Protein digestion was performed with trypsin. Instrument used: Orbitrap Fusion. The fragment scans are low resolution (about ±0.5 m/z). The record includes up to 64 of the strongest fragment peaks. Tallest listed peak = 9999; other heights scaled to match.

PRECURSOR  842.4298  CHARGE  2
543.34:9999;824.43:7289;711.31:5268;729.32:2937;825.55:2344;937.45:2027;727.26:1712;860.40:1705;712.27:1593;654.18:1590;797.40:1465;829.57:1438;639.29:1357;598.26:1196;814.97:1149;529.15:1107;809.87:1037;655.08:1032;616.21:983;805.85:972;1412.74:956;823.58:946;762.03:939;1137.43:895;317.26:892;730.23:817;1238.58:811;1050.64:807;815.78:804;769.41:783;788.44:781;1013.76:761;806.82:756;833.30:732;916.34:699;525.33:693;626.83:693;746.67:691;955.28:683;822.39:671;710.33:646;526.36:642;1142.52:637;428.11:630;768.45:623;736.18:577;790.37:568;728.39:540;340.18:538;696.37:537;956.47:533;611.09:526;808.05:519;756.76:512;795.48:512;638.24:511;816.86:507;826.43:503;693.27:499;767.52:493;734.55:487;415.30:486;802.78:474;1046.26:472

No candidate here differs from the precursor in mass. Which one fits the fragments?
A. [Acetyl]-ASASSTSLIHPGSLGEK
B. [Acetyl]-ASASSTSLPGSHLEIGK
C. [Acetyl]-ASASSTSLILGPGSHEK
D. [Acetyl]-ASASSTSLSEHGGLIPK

Answer: C
How many b and y ions does each candidate match? 9 for A, 9 for B, 11 for C and 7 for D.

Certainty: confident
Peaks accounted for: y6 654.18, y7 711.31, y8 824.43, y9 937.45, y10 1050.64, y12 1238.58, y14 1412.74, b9 860.40, y7-H2O 693.27, b5-H2O 428.11, b6-H2O 529.15, b7-H2O 616.21, b8-H2O 729.32, y7 isotope 712.27, b8-H2O isotope 730.23, y8 isotope 825.55